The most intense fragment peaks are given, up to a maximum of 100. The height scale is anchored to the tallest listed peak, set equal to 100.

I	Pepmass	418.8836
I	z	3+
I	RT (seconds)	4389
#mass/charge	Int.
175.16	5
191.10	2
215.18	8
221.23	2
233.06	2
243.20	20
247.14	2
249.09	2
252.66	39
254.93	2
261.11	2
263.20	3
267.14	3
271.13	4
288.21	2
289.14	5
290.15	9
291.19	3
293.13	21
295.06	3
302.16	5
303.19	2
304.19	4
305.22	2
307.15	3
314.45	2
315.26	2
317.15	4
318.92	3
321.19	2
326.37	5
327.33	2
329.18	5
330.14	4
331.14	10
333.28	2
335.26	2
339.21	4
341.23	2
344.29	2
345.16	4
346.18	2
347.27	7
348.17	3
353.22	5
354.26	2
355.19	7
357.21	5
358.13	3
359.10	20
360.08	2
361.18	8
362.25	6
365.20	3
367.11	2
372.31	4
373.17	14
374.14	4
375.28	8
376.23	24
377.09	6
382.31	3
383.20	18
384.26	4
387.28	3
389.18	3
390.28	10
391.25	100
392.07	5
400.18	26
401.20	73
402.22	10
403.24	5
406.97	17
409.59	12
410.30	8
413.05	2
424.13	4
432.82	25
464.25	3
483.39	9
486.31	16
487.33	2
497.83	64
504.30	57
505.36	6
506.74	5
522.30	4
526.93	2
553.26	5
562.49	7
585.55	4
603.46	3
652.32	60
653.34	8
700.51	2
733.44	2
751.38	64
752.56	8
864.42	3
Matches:
1. IEFFDVLTDR - secure
Mods: none; Error: -0.2 ppm; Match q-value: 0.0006; Precursor neutral mass: 1253.629 Da; Order not shown by the fragments: I1-E2, F4-D5
Peaks accounted for:
175.16  y1+
215.18  a2+
243.20  b2+
252.66  y4++
290.15  y2+
373.17  y3-H2O+
374.14  y3-H2O+ M+1
376.23  b6++
390.28  b3+
391.25  y3+
392.07  y3+ M+1
432.82  b7++
483.39  b8++
486.31  y4-H2O+
487.33  y4-H2O+ M+1
497.83  y8-H2O++
504.30  y4+
505.36  y4+ M+1
603.46  y5+
652.32  b5+
653.34  b5+ M+1
751.38  b6+
752.56  b6+ M+1
864.42  b7+

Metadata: Experimental condition: run type: fraction series; organism: Methanosaeta and Candidatus Velamenicoccus archaeovorus (enrichment culture); material: cells; medium: methanogenic medium with limonene as carbon source; fraction: gel slice 10. Enzymatic digestion was performed using trypsin. Which instrument and fragmentation? LTQ Orbitrap Velos and CID. The fragment scans are low resolution (about ±0.5 m/z).